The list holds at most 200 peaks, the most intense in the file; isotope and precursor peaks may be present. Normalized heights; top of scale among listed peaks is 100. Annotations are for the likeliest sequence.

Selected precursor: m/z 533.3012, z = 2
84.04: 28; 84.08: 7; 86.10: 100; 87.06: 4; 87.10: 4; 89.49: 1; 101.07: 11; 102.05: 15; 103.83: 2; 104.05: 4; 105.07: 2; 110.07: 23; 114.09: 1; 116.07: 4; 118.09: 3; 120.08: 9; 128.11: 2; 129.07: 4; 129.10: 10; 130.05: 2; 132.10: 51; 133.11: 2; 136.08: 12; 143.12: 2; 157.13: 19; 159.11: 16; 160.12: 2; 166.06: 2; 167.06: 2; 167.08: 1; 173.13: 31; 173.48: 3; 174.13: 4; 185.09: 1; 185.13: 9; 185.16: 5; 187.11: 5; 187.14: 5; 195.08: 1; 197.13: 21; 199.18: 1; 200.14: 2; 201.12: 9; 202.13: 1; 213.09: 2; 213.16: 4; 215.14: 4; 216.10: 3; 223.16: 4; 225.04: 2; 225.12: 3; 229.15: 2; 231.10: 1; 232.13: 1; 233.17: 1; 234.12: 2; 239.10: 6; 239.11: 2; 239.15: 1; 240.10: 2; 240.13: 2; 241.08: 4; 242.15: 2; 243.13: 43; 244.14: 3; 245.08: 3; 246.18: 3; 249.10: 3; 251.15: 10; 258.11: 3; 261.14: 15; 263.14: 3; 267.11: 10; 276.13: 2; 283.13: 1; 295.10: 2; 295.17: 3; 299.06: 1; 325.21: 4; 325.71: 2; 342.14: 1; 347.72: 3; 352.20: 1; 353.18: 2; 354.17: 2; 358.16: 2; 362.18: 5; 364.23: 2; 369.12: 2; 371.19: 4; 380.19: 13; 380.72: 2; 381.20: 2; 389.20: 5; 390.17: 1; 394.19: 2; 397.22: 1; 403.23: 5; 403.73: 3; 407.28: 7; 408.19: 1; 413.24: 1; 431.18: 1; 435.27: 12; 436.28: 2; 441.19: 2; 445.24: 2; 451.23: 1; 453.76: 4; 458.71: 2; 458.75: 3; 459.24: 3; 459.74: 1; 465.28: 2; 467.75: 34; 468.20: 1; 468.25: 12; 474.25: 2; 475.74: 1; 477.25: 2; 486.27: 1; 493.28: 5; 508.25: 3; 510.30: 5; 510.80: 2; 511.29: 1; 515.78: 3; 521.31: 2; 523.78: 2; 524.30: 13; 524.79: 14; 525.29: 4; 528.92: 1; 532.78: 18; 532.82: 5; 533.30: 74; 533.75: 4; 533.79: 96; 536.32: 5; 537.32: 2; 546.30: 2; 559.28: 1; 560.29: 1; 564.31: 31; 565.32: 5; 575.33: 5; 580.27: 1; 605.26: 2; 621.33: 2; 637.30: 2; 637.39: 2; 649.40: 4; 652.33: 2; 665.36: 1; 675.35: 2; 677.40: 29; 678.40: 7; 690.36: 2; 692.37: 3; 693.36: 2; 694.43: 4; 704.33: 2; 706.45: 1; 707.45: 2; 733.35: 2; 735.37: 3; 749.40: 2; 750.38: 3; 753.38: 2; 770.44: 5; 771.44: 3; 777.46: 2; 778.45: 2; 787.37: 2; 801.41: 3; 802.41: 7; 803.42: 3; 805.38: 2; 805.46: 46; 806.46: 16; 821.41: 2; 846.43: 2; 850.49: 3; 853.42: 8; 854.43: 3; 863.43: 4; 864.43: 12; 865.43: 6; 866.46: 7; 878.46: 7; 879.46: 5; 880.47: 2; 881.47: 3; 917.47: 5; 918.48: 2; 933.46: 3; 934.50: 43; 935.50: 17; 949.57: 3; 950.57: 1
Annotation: 132.10 = y1, 261.14 = y2, 389.20 = y3, 881.47 = y7, 185.13 = b2, 435.27 = b4, 564.31 = b5, 677.40 = b6, 805.46 = b7, 403.23 = b7++, 934.50 = b8, 467.75 = b8++, 114.09 = y1-H2O, 243.13 = y2-H2O, 371.19 = y3-H2O, 750.38 = y6-H2O, 546.30 = b5-H2O, 917.47 = b8-NH3, 458.75 = b8-H2O++, 459.24 = b8-NH3++, 157.13 = a2, 407.28 = a4, 536.32 = a5, 649.40 = a6, 777.46 = a7, 524.30 = prec-H2O++, 524.79 = prec-NH3++, 533.30 = prec++, 223.16 = int. LH-CO, 239.11 = int. HE-CO, 240.10 = int. QE-H2O, 242.15 = int. IQ, 249.10 = int. HE-H2O, 251.15 = int. LH, 258.11 = int. QE, 267.11 = int. HE, 362.18 = int. LHE-H2O, 364.23 = int. LLH, 380.19 = int. LHE, 493.28 = int. LLHE, 508.25 = int. HEIQ, 84.04 = immonium E-H2O, 86.10 = immonium L/I, 101.07 = immonium Q, 102.05 = immonium E, 110.07 = immonium H, 87.10 = immonium L/I M+1, 133.11 = y1 M+1, 244.14 = y2-H2O M+1, 381.20 = int. LHE M+1, 403.73 = b7++ M+1, 436.28 = b4 M+1, 459.74 = b8-NH3++ M+1, 468.25 = b8++ M+1, 525.29 = prec-NH3++ M+1, 537.32 = a5 M+1, 565.32 = b5 M+1, 678.40 = b6 M+1, 806.46 = b7 M+1, 918.48 = b8-NH3 M+1, 935.50 = b8 M+1
Peptide call: ALLHEIQEI
Posterior probability: 0.99
PTMs: none | Share of listed intensity explained: 59% | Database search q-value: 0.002 | Organism: Homo sapiens

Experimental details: The sample material stems from Homo sapiens. Conditions of this sample: run type: fraction series; strain: SK-N-MC expressing HLA-A*02:01; material: cells; health: Ewing sarcoma; treatment: interferon gamma; dose: 100 IU/mL; time: 24 h; extract: HLA class I peptides (bb7.2 immunoprecipitation); fraction: 3. The samples were not digested with a protease. The instrument in this experiment was Orbitrap Fusion; ions were fragmented by HCD.